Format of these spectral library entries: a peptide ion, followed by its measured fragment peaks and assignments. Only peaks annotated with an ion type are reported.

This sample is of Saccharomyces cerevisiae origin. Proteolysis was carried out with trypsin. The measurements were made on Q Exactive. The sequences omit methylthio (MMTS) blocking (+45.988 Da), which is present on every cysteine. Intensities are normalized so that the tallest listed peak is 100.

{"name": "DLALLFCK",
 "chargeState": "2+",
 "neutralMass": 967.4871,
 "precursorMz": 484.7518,
 "mz": [84.081,86.097,120.081,129.102,147.112,185.128,201.122,227.175,229.117,296.108,298.211,300.153,443.177,556.262,669.339,740.379],
 "i": [5,72,15,7,16,6,100,5,25,28,19,5,17,16,8,23],
 "label": ["imm K-NH3","imm L/I","imm F","y1-H2O+","y1+","internal LA","a2+","internal LL","b2+","y2+","internal LAL","b3+","y3+","y4+","y5+","y6+"]}
Match probability: 99%

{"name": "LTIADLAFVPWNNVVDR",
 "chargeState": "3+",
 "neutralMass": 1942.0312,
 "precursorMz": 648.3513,
 "mz": [175.118,187.144,215.139,256.145,284.137,300.155,389.212,500.254,514.290,602.324,716.364,902.443,999.498],
 "i": [33,8,20,11,10,8,11,33,7,11,39,34,100],
 "label": ["y1+","a2+","b2+","internal PW-CO","internal PW","internal IAD","y3+","y8++","b5+","y5+","y6+","y7+","y8+"]}
Match probability: 99%

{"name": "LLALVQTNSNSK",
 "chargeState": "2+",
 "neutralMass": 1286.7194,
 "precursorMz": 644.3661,
 "mz": [101.071,129.102,130.086,147.113,157.133,185.128,185.164,199.180,213.159,227.175,228.133,284.195,298.212,341.219,383.300,397.281,411.294,435.218,531.251,549.263,650.307,760.351,761.341,778.365,877.436,973.499,990.518,1061.556],
 "i": [5,28,5,18,22,25,13,86,7,100,7,17,85,5,8,16,13,13,6,11,33,15,34,50,64,5,28,68],
 "label": ["imm Q","y1-H2O+","y1-NH3+","y1+","internal LA-CO","internal LA","internal LV-CO","a2+","internal LV","b2+","internal VQ","internal ALV","b3+","internal LVQ","a4+","internal LALV","b4+","y4+","y5-H2O+","y5+","y6+","y7-H2O+","y7-NH3+","y7+","y8+","y9-NH3+","y9+","y10+"]}
Match probability: 99%